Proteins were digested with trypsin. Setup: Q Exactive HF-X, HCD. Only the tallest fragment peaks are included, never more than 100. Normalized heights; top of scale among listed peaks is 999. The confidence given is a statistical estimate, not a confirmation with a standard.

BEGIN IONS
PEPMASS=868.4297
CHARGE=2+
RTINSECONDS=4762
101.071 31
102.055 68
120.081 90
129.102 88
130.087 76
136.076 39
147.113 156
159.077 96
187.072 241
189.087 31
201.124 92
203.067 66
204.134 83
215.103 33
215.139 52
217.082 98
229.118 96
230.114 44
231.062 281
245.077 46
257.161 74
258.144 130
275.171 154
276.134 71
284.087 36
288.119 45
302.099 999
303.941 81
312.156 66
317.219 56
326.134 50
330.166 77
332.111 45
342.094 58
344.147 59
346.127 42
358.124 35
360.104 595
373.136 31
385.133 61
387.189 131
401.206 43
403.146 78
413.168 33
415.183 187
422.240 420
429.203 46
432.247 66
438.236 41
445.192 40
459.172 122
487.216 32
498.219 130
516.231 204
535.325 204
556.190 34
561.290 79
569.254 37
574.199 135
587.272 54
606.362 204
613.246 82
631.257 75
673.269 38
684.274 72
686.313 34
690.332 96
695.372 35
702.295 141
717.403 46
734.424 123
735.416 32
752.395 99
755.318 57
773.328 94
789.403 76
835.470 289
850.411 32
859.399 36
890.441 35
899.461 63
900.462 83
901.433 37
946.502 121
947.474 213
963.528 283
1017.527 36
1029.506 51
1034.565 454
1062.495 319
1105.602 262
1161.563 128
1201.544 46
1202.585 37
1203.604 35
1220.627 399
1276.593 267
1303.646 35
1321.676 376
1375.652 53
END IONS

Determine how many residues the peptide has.
Residue count: 16.

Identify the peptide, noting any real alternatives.
DADLTDAAQTQALFQK - confident, 99%

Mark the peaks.
imm. Q	101.07
imm. F	120.08
y(1)-H2O	129.10
y(1)-NH3	130.09
y(1)	147.11
a(2)	159.08
b(2)	187.07
int(TD-CO)	189.09
int(DL-CO)	201.12
int(LT)	215.14
int(TD)	217.08
int(DL)	229.12
int(QT)	230.11
y(2)-H2O	257.16
y(2)-NH3	258.14
y(2)	275.17
int(FQ)	276.13
b(3)-H2O	284.09
int(TDA)	288.12
b(3)	302.10
int(DLT-H2O)	312.16
int(DLT)	330.17
a(4)	387.19
int(ADLT)	401.21
b(4)	415.18
y(3)	422.24
int(DLTD)	445.19
b(5)-H2O	498.22
b(5)	516.23
y(4)	535.33
y(5)	606.36
b(6)-H2O	613.25
b(6)	631.26
b(7)	702.30
y(6)	734.42
b(8)-H2O	755.32
b(8)	773.33
y(7)	835.47
y(8)-NH3	946.50
y(8)	963.53
y(9)	1034.57
y(10)	1105.60
b(12)	1201.54
y(11)-NH3	1203.60
y(11)	1220.63
y(12)	1321.68

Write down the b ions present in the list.
b2, b3, b4, b5, b6, b7, b8 and b12.

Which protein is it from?
GDP-L-fucose synthase (Gfus, P23591), residues 45 to 60.

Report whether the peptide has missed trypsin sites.
No.

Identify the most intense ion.
At m/z 302.099: b(3), corresponding to the first 3 residues (DAD), charge 1+.